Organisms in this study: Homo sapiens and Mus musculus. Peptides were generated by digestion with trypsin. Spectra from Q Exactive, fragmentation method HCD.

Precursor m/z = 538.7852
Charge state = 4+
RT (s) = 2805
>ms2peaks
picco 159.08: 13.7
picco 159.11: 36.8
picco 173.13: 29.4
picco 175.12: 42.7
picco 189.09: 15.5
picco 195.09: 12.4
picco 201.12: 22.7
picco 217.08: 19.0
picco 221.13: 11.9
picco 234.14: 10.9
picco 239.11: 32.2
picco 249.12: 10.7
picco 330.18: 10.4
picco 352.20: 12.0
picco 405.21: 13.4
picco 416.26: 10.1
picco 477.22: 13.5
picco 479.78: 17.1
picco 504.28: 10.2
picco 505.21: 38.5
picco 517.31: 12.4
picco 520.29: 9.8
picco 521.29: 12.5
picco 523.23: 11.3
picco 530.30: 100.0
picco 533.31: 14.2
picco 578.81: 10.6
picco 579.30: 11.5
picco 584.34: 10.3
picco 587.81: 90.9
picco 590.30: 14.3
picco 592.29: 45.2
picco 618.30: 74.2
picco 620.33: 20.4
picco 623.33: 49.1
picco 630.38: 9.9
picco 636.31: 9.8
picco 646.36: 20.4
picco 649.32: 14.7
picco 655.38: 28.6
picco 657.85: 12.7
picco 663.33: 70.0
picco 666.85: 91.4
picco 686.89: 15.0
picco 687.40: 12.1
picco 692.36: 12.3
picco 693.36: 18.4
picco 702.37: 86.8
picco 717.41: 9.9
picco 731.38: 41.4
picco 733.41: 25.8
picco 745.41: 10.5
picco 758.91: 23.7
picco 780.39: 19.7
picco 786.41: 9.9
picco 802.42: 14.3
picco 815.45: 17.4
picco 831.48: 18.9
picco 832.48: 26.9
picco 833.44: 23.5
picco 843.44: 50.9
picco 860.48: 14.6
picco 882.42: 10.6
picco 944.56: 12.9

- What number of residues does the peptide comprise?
  Residues: 20.

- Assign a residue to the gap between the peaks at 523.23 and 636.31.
  The residue matching the gap of 113.08 is leucine or isoleucine (L/I), residue mass 113.08.

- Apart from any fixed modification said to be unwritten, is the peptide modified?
  No, none to report.

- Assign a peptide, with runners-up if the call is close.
  EQQHLLASADTGRDLTGALR
Certainty: 99%

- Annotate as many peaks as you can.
  159.08 internal-AS | 175.12 y1 | 189.09 internal-DT-CO | 217.08 internal-DT | 416.26 y4 | 479.78 y9++ | 505.21 b4-H2O | 517.31 y5 | 521.29 y10-H2O++ | 523.23 b4 | 530.30 y10++ | 578.81 y11-H2O++ | 579.30 y11-NH3++ | 587.81 y11++ | 618.30 b5-H2O | 623.33 y12++ | 636.31 b5 | 657.85 y13-H2O++ | 666.85 y13++ | 693.36 y14-H2O++ | 702.37 y14++ | 731.38 b6-H2O | 758.91 y15++ | 802.42 b7-H2O | 815.45 y16++

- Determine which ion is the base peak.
  The signal at m/z 530.30 is annotated y10++: the last 10 residues (TGRDLTGALR), charge 2+.

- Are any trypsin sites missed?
  Count: 1. Location: after R13.